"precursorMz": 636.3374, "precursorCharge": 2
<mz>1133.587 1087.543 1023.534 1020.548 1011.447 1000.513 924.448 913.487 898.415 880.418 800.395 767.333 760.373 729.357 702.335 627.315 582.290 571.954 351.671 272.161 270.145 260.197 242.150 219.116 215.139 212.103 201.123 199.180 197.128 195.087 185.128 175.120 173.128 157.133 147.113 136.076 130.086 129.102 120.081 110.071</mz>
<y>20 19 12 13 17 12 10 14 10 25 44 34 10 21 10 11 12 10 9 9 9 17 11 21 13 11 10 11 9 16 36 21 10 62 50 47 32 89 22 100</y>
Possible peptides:
1. LASSIAFSYNAK - 0.99
Elemental formula: C58H90N14O18
Bonds covered: 7 of 11
Neutral mass: 1270.660 Da
Residues the ladder does not order: L1-A2, S8-A11
Fragment annotation: imm. F 120.081, y1-H2O 129.102, y1-NH3 130.086, imm. Y 136.076, y1 147.113, a2 157.133, b2 185.128, y2-NH3 201.123, b3 272.161, y5 582.290, y6 729.357, y7 800.395, y8 913.487, y9 1000.513, y10 1087.543

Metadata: Organisms in this study: Homo sapiens and Mus musculus. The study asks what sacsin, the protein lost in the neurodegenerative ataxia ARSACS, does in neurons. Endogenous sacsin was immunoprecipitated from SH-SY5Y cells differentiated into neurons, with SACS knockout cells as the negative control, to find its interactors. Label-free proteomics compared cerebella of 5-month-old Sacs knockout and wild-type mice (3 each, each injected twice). Experimental condition: strain: C57BL/6; material: cerebellum; genotype: Sacs knockout; extract: whole tissue lysate (8 M urea); method: Orbitrap Exploris 480. Peptides were generated by digestion with trypsin. Fragmentation | HCD.